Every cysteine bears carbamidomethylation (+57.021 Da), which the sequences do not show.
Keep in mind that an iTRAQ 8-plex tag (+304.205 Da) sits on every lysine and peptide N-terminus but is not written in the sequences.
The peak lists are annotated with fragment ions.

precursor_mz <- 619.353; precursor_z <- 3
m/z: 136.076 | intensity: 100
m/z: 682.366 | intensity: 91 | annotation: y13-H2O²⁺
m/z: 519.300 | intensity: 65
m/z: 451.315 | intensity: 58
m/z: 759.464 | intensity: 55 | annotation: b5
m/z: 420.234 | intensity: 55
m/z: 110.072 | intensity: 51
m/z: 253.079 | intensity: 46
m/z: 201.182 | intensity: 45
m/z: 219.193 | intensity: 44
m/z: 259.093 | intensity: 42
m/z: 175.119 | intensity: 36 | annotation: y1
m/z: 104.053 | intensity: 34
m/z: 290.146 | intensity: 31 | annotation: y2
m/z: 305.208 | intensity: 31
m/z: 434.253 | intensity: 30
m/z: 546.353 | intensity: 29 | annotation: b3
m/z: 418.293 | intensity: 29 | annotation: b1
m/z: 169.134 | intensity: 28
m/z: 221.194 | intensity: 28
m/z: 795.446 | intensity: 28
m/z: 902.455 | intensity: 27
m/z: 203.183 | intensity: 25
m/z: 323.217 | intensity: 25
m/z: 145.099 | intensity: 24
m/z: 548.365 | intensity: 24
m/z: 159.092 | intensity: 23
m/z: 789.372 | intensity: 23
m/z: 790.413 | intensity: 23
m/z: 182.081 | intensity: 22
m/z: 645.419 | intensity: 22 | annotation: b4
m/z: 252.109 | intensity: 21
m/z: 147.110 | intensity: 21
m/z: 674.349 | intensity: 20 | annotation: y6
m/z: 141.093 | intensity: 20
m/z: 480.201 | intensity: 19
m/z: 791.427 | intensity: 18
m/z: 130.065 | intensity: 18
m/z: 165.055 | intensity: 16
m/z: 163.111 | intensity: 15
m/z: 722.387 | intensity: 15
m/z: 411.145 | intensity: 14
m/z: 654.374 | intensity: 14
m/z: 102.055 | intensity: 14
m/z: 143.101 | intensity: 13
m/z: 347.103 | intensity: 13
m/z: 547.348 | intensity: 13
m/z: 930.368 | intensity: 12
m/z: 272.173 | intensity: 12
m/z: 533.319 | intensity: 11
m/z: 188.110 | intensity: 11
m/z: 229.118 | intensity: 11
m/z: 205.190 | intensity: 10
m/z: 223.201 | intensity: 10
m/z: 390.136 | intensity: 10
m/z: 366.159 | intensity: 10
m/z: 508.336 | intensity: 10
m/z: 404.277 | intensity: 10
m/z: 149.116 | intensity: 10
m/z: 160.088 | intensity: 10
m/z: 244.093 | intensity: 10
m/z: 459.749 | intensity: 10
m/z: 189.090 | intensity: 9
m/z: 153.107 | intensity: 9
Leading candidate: IGAVNPVLNAVVDDR
Confidence: 98%
Alternative assignments: none in contention
Explained intensity: 19%
Precursor neutral mass: 1855.037 Da

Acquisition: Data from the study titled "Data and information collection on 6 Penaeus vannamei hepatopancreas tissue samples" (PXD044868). Sampled organism(s): Penaeus vannamei. Sample conditions: material: hepatopancreas; treatment: white spot syndrome virus infection; time: 12 h post infection. Digested with trypsin. Data acquired on Q Exactive HF.